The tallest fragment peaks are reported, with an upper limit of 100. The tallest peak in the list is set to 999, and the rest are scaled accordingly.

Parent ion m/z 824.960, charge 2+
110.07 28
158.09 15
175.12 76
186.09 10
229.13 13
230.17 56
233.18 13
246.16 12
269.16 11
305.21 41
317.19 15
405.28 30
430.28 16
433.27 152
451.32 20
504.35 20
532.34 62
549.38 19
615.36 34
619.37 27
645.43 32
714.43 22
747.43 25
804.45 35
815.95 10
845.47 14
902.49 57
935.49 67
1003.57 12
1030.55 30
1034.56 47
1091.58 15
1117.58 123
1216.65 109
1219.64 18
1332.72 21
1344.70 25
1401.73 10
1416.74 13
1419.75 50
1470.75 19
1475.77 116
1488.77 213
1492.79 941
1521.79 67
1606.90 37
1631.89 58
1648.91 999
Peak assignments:
m/z 175.12: y1
m/z 246.16: y2
m/z 317.19: y3
m/z 430.28: y4
m/z 615.36: y6
m/z 714.43: y7
m/z 845.47: y8
m/z 902.49: y9
m/z 1030.55: y10
m/z 1117.58: y11
m/z 1216.65: y12
m/z 433.27: b1
m/z 532.34: b2
m/z 619.37: b3
m/z 747.43: b4
m/z 804.45: b5
m/z 935.49: b6
m/z 1034.56: b7
m/z 1091.58: b8
m/z 1219.64: b9
m/z 1332.72: b10
m/z 158.09: y1-17
m/z 229.13: y2-17
m/z 405.28: a1
m/z 504.35: a2
m/z 815.95: parent-18(2+)
m/z 1648.91: parent
m/z 305.21: cleaved tag
Likeliest peptide: [TMTpro]-QVSQGMVGQLAAR
Confidence: 99%
Mods: a TMTpro tag on the N-terminus
Monoisotopic mass: 1647.9051 Da
Explained intensity: 55%
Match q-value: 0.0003
Source protein: RuvB-like helicase (RUVBL2, A0A9F2NH56)
Protein's organism: Python bivittatus
Residues whose order the peaks leave open: none

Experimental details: Sample: Python bivittatus. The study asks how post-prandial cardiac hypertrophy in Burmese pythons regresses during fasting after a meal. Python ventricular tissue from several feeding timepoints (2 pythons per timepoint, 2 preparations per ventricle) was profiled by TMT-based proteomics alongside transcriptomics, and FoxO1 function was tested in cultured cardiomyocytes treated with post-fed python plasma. The sample: material: heart ventricle tissue; mixed: pooled feeding timepoints (TMT multiplex). The protease used was trypsin. The mass spectrometer used for acquisition was Q Exactive HF-X. Fragments with a clear isotope pattern were recalculated as singly charged ions.